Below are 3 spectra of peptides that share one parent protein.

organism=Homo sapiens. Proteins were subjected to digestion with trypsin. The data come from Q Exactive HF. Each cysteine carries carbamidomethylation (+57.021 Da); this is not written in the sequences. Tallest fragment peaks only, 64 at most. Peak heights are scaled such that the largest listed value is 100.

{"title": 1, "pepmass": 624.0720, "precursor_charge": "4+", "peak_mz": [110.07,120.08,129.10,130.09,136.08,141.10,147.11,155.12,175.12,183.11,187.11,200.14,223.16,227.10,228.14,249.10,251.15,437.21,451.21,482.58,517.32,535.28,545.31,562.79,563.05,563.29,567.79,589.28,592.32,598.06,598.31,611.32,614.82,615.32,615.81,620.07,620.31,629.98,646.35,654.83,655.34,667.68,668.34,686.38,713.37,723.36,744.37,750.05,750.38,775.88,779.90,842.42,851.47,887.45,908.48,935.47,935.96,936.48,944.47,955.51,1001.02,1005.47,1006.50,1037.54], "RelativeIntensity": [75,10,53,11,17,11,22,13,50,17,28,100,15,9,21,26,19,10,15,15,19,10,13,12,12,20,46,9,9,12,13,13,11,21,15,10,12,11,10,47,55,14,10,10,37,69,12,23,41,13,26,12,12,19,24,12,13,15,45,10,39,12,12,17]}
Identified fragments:
175.12	y1
611.32	y9^2+
654.83	y10^2+
723.36	y11^2+
482.58	y11^3+
779.90	y12^2+
887.45	y14^2+
944.47	y15^2+
629.98	y15^3+
1001.02	y16^2+
667.68	y16^3+
713.37	y17^3+
535.28	y17^4+
228.14	b2
935.47	b8
935.96	y15-NH3^2+
200.14	a2
223.16	internal HL-CO
251.15	internal HL
110.07	immonium H
120.08	immonium F
655.34	y10^2+ 13C
Match: NIQHLNSQIHSFRDEKELER [0.99]

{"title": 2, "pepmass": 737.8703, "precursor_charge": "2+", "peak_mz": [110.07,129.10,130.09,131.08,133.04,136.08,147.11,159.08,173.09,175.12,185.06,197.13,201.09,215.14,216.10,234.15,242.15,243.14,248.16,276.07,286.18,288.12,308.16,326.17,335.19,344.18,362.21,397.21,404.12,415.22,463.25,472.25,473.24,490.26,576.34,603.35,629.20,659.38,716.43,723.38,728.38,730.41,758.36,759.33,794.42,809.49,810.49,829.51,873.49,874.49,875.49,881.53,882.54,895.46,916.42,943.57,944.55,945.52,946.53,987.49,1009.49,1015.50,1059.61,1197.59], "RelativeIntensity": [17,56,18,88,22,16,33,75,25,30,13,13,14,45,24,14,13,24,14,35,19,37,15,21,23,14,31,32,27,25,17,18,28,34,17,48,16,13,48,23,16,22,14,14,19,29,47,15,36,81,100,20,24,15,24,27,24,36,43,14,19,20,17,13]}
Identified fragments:
147.11	y1
248.16	y2
362.21	y3
490.26	y4
603.35	y5
716.43	y6
829.51	y7
943.57	y8
276.07	b2
404.12	b3
129.10	y1-H2O
130.09	y1-NH3
472.25	y4-H2O
473.24	y4-NH3
629.20	b5-NH3
133.04	a1
Match: CDQQNIIIQNTK [0.99]

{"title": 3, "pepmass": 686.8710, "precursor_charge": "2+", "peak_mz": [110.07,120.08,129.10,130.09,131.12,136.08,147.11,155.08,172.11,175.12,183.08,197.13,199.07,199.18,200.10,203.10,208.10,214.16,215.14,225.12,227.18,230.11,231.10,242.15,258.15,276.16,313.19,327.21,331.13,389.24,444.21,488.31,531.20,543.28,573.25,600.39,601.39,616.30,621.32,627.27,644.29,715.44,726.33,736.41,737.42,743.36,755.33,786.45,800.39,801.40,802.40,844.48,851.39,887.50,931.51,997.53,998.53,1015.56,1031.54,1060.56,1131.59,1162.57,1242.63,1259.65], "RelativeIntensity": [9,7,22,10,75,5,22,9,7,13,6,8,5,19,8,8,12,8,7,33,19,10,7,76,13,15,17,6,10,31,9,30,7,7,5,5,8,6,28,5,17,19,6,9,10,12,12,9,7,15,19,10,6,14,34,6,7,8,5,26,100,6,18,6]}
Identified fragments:
147.11	y1
276.16	y2
389.24	y3
488.31	y4
601.39	y5
715.44	y6
844.48	y7
931.51	y8
1060.56	y9
1131.59	y10
1259.65	y11
242.15	b2
313.19	b3
129.10	y1-H2O
130.09	y1-NH3
258.15	y2-H2O
1242.63	y11-NH3
621.32	y11-H2O^2+
225.12	b2-NH3
755.33	b7-NH3
214.16	a2
172.11	internal QA-CO
200.10	internal QA
331.13	internal SEN
444.21	internal SENI
Match: IQAESENIVLEK [0.99]

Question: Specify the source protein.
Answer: Isoform 3 of Dystonin (DST, Q03001-3).